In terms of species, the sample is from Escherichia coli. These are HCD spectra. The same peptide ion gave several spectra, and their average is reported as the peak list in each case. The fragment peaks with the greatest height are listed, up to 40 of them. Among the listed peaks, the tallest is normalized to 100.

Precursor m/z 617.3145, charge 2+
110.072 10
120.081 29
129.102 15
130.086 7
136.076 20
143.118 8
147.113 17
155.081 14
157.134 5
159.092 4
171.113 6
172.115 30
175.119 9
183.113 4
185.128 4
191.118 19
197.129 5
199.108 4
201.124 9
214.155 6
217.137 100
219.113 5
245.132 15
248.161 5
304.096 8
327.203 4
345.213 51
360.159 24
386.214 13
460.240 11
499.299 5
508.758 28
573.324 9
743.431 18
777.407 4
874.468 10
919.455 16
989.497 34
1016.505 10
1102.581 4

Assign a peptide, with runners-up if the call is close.
MIDMGILDPTK 0.99

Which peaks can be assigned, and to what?
y1-H2O at 129.102, y1-NH3 at 130.086, GI-CO internal at 143.118, y1 at 147.113, GI internal at 171.113, PT internal at 199.108, a2 at 217.137, b2 at 245.132, y2 at 248.161, DMG internal at 304.096, y3-H2O at 327.203, y3 at 345.213, b3 at 360.159, y4 at 460.240, y5 at 573.324, y7 at 743.431, y8 at 874.468, y9 at 989.497, y10 at 1102.581

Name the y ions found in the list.
y1, y2, y3, y4, y5, y7, y8, y9 and y10.

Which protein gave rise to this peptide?
Chaperonin GroEL (groEL, P0A6F5), residues 488 to 498.

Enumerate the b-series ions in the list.
b2 and b3.